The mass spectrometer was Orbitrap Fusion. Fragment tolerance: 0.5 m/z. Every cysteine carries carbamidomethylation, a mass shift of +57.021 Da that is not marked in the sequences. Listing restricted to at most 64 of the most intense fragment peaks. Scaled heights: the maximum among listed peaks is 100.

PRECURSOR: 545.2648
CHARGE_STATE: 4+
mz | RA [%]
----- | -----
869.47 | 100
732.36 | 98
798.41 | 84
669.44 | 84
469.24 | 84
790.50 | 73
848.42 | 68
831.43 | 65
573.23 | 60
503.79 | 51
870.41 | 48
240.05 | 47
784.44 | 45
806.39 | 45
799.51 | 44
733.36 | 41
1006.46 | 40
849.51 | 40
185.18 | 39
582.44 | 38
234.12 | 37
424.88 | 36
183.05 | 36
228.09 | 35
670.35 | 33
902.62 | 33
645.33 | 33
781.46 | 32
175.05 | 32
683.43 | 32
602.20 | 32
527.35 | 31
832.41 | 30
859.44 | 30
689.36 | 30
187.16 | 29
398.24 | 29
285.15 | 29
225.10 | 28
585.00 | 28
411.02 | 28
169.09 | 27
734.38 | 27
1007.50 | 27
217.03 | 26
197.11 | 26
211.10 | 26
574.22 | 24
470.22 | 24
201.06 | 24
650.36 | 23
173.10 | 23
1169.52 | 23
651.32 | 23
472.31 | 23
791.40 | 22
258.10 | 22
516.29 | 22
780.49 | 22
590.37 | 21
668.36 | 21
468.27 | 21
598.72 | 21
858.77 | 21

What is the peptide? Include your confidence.
LNFSHGSHEYHAESIANVR(+10.01) (99%)

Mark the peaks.
y(1) at 185.18, b(2)-17 at 211.10, b(2) at 228.09, y(3) at 398.24, y(4) at 469.24, y(4) M+1 at 470.22, y(9)^2+ at 503.79, y(14)^3+ at 527.35, y(15)^3+ at 573.23, y(5) at 582.44, y(16)^3+ at 602.20, y(6) at 669.44, y(6) M+1 at 670.35, y(18)^3+ at 689.36, y(7)-18 at 780.49, y(14)^2+ at 790.50, y(7) at 798.41, y(7) M+1 at 799.51, y(15)^2+ at 858.77, y(8) at 869.47, y(8) M+1 at 870.41, y(16)^2+ at 902.62, y(9) at 1006.46, y(9) M+1 at 1007.50, y(10) at 1169.52

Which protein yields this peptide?
Pyruvate kinase PKLR (PKLR, P30613), residues 117 to 135.

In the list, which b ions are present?
b2.

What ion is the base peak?
The signal at m/z 869.47 is annotated y(8): the last 8 residues (AESIANVR), charge 1+.